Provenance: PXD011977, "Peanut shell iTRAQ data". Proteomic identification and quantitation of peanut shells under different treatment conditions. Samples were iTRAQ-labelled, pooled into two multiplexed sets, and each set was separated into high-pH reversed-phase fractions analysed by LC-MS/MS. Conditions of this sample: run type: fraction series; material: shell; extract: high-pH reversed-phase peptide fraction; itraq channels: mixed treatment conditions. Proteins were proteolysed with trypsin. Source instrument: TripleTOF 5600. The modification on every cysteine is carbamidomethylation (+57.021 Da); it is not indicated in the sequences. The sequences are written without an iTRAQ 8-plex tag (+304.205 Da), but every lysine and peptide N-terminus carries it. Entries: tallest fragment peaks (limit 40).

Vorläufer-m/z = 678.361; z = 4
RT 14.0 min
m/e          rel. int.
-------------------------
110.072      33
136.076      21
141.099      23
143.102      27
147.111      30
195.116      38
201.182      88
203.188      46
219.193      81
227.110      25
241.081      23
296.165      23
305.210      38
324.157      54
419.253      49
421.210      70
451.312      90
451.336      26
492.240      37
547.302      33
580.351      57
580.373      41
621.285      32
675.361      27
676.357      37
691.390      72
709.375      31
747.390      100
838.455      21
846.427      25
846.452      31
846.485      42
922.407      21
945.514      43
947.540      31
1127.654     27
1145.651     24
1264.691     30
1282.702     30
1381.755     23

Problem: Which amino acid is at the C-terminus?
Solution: K (lysine).

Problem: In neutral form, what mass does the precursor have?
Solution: 2709.415 Da; that is (m/z − 1.00728) times 4.

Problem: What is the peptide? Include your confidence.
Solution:
* NQEAVVVTHVPPPEAEEEK | 99%

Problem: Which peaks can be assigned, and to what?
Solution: 747.39 b4, 451.31 y1, 691.39 b10^2+, 580.35 y2, 419.25 b1, 945.51 b6, 305.21 tag ion, 492.24 int(PPPEA), 676.36 b3, 110.07 immonium H, 547.30 b2, 621.29 int(PPPEAE), 846.45 b5, 1264.69 b9-18, 1282.70 b9, 1127.65 b8-18, 1145.65 b8, 1381.76 b10, 838.46 y4